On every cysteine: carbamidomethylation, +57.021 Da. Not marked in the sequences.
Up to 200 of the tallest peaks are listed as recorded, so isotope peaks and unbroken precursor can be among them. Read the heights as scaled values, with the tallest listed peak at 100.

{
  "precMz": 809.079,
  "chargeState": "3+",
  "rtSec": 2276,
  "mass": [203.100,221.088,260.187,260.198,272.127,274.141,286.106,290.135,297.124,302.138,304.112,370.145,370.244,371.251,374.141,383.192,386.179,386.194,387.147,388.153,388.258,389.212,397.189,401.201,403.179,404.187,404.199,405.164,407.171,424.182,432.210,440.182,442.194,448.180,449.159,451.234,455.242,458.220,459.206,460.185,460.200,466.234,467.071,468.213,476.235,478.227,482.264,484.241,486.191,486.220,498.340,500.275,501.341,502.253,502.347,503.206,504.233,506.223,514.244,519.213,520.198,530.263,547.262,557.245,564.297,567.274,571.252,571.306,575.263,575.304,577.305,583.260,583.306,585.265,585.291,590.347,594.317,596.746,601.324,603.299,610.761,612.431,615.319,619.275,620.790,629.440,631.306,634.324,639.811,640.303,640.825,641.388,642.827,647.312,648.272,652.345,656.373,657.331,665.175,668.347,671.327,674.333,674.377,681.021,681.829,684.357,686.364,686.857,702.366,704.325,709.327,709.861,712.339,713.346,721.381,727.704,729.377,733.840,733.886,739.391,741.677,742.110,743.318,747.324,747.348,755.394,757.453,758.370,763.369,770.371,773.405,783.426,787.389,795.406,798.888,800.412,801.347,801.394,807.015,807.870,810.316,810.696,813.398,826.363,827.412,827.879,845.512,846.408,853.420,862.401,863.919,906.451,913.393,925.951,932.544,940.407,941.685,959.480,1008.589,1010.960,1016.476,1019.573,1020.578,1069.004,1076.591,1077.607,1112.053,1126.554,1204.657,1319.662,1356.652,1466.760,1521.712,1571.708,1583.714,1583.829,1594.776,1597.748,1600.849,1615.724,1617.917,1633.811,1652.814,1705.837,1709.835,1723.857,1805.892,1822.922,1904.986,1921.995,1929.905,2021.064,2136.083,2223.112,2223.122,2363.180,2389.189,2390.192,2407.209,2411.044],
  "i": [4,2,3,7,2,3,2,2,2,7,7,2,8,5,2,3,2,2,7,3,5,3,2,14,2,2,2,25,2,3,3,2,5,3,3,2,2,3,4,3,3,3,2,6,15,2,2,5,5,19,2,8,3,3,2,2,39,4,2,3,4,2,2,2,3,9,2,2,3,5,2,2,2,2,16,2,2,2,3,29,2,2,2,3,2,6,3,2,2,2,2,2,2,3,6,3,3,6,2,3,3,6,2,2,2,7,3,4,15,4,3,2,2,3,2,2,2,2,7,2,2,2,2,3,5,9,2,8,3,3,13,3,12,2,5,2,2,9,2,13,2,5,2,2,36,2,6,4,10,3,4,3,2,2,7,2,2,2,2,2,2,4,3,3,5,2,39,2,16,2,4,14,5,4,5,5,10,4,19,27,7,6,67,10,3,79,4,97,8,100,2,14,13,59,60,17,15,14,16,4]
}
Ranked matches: {"TTSDVVVAGEFDQGSSSEKIQKL": "confident, 99%"}
Modifications: none; Molecular formula: C103H169N27O40; Bonds covered: 18 of 22; Taxon: Bos taurus; Neutral mass: 2424.215 Da; Specificity: one end was not made by the enzyme
Annotation: 1922.00: y18 | 1822.92: y17 | 1723.86: y16 | 1652.81: y15 | 2223.11: y21 | 504.23: b5 | 1112.05: y21^2 | 603.30: b6 | 405.16: b4 | 486.22: b5-H2O | 585.29: b6-H2O | 1204.66: y11 | 476.24: a5 | 702.37: b7 | 2021.06: y19 | 401.20: SDVV internal | 1466.76: y13 | 2136.08: y20 | 773.41: b8 | 1705.84: y16-H2O | 853.42: y16-H2O^2 | 755.39: b8-H2O | 1904.99: y18-NH3 | 370.24: y3-H2O | 387.15: b4-H2O | 684.36: b7-H2O | 260.20: y2 | 304.11: TSD internal | 302.14: SDV internal | 733.89: y13^2 | 932.54: y8 | 629.44: y5 | 845.51: y7 | 388.26: y3 | 1076.59: y10 | 575.30: a6 | 1019.57: y9 | 1805.89: y17-NH3 | 203.10: b2 | 388.15: b4-H2O 13C | 432.21: SSEK internal | 1020.58: y9 13C | 501.34: y4 | 498.34: KIQK internal | 674.38: a7 | 290.14: b3 | 1319.66: y12 | 286.11: TSD-H2O internal | 959.48: b10 | 1010.96: b20-NH3^2 | 272.13: b3-H2O | 594.32: y11-NH3^2

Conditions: In terms of species, the sample is from Arabidopsis thaliana. Protease for the digest: chymotrypsin.